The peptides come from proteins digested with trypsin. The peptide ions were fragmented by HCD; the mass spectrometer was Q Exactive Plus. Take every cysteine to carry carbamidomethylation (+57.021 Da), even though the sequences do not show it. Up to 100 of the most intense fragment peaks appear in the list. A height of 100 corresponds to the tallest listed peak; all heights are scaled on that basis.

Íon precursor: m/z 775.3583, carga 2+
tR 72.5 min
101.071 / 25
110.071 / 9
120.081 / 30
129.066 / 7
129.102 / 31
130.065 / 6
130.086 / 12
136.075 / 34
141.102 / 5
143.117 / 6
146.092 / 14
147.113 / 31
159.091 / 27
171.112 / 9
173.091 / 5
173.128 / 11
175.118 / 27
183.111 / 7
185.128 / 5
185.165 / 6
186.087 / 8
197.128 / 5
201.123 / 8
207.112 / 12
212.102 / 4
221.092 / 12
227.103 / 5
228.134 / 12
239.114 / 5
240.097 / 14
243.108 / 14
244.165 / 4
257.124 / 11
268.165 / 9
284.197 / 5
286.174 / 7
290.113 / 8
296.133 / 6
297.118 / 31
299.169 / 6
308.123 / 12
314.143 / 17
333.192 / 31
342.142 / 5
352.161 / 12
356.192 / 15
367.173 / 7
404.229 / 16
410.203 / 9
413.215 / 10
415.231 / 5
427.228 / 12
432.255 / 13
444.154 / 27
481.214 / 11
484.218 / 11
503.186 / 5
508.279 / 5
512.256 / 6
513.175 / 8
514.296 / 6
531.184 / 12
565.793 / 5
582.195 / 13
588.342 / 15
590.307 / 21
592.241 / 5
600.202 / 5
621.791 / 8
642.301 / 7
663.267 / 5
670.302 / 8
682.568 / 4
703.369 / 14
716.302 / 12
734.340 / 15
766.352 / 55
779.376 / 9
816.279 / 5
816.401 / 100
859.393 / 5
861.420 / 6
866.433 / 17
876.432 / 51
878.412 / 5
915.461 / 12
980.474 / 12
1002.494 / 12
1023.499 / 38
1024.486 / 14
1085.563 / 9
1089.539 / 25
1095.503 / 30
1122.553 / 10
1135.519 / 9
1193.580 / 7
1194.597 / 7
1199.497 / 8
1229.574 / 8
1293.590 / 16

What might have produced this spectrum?
QQGM[+15.9949]SSVPEWAWK [0.99]

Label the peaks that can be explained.
816.401 (y6), 766.352 (precursor-H2O++), 147.113 (y1), 129.102 (y1-H2O), 297.118 (b3-NH3), 333.192 (y2), 159.091 (imm W), 444.154 (b4-NH3), 101.071 (a1), 1089.539 (y9), 590.307 (y4), 314.143 (b3), 404.229 (y3), 1293.590 (y11), 240.097 (b2-NH3), 915.461 (y7), 1002.494 (y8), 531.184 (b5-NH3), 716.302 (b7-H2O), 130.086 (y1-NH3), 257.124 (b2), 484.218 (int(PEWA)), 1199.497 (b11-H2O), 296.133 (b3-H2O), 239.114 (b2-H2O)

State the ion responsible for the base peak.
Peak at m/z 816.401, assigned y6: the last 6 residues (PEWAWK), charge 1+.

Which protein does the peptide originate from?
Uncharacterized protein (Mp_7g15600, A0AAF6C012), residues 649 to 661.

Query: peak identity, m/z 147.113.
The m/z 147.113 peak is y1, meaning the last residue (K), charge 1+.